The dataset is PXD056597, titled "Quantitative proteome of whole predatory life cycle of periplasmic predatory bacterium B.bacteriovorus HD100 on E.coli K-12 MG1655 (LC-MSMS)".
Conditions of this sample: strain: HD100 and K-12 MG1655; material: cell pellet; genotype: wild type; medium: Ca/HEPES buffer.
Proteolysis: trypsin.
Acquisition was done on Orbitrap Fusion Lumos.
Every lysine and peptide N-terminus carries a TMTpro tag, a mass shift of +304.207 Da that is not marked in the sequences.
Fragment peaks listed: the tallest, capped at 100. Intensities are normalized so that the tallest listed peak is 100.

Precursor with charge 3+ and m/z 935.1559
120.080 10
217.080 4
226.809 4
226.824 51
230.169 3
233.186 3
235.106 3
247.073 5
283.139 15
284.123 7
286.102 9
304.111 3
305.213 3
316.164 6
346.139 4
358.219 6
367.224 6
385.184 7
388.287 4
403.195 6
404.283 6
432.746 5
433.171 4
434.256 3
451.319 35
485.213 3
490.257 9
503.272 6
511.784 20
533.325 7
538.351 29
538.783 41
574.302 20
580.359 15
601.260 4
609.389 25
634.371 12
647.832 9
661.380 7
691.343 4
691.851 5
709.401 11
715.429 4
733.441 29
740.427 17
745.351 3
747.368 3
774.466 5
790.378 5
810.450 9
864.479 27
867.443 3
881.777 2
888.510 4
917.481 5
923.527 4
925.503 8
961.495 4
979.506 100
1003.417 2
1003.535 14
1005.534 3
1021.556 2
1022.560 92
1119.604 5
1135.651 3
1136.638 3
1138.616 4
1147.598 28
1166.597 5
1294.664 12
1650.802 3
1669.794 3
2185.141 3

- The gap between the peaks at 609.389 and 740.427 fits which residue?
  Taking the difference yields 131.038, in agreement with methionine (M), residue mass 131.040.

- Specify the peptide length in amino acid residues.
  The peptide has 21 residues.

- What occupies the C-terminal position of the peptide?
  Lysine [K].

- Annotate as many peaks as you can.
  979.51 b(6); 1022.56 y(7); 451.32 y(1); 733.44 b(4); 538.35 y(2); 1147.60 b(8); 864.48 b(5); 609.39 y(3); 511.78 y(7)^2+; 740.43 y(4); 283.14 internal PGQ; 1294.66 b(9); 634.37 b(3); 120.08 immonium F; 286.10 internal SES-H2O; 925.50 y(6); 533.33 b(2); 284.12 internal DPA; 316.16 internal PAF; 404.28 b(1); 403.20 internal PAFS; 503.27 y(7)-NH3^2+; 1119.60 a(8); 247.07 internal MD; 217.08 internal SE; 961.50 b(6)-H2O; 715.43 b(4)-H2O; 235.11 internal FS; 485.21 internal PGQMA; 305.21 cleaved tag; 1005.53 y(7)-NH3; 304.11 internal SES; 1650.80 b(13)-H2O; 1135.65 y(8)

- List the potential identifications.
    VETVMDPAFSESAIPGQMASK, probability 0.99

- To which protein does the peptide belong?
  DUF4242 domain-containing protein (Bd2348, Q6MKP0), residues 80 to 100.

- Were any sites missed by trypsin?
  Zero missed sites.